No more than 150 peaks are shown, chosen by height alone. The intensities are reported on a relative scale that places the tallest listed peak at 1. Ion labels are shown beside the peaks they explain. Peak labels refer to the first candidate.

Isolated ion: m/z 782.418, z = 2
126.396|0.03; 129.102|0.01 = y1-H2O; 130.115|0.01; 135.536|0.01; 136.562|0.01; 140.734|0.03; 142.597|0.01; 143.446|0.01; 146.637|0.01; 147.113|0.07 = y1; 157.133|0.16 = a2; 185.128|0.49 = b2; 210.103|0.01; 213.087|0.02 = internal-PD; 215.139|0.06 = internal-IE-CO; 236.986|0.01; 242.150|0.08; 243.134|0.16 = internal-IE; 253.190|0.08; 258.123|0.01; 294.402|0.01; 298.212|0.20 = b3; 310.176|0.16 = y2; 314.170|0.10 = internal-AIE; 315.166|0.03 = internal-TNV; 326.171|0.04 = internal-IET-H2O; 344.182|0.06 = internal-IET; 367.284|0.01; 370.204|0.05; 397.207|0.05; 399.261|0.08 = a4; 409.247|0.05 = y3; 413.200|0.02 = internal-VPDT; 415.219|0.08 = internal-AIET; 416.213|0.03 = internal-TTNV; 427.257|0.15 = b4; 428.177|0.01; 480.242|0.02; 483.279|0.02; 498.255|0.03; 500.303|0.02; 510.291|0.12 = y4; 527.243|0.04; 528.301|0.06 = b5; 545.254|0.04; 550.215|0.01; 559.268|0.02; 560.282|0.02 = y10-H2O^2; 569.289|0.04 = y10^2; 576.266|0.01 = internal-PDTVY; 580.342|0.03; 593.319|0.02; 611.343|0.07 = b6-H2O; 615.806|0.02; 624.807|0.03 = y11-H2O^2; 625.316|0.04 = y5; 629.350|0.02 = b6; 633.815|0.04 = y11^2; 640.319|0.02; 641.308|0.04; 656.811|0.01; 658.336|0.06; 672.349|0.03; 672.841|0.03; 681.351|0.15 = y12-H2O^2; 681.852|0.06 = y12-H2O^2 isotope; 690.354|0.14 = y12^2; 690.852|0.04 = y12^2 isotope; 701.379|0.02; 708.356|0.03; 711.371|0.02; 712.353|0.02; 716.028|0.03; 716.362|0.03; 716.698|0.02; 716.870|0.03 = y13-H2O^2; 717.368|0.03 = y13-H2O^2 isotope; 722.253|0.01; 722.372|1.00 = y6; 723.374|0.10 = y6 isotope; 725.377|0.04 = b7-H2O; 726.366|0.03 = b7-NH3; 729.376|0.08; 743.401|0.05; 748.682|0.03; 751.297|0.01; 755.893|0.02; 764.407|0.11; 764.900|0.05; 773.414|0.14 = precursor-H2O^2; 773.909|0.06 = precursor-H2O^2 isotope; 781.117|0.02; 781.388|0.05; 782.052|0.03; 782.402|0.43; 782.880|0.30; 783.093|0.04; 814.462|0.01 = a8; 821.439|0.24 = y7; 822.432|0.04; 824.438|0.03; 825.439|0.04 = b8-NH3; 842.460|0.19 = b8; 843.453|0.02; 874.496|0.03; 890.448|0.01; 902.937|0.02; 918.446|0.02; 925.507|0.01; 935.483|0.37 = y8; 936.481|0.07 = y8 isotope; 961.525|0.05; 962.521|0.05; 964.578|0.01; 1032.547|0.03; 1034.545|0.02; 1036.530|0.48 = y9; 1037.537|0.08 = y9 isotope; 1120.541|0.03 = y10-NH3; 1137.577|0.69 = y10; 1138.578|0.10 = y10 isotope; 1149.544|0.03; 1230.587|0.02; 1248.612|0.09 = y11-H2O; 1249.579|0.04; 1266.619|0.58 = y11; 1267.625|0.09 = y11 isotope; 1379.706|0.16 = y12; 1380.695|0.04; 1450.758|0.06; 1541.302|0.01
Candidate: IAIETTNVPDTVYK [99%]
Formula: C70H114N16O24
Monoisotopic mass: 1562.8192 Da
Intensity explained: 72%
Cleavages seen: 12 of 13
Taxon: Schizosaccharomyces pombe

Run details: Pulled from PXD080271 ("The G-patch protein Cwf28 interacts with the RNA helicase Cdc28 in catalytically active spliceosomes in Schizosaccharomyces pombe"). The sample under study is from Schizosaccharomyces pombe. Recorded for this sample: strain: h- cwf28-TAP::KanMX4; genotype: Cwf28 C-terminally TAP-tagged; material: tandem affinity purification eluate from cells; treatment: bait: Cwf28-TAP; medium: YE + 5S, 32 °C; extract: tandem affinity purification, tryptic digest. The peptides come from proteins digested with trypsin. Tandem mass spectra were obtained on LTQ Orbitrap Elite by means of HCD fragmentation.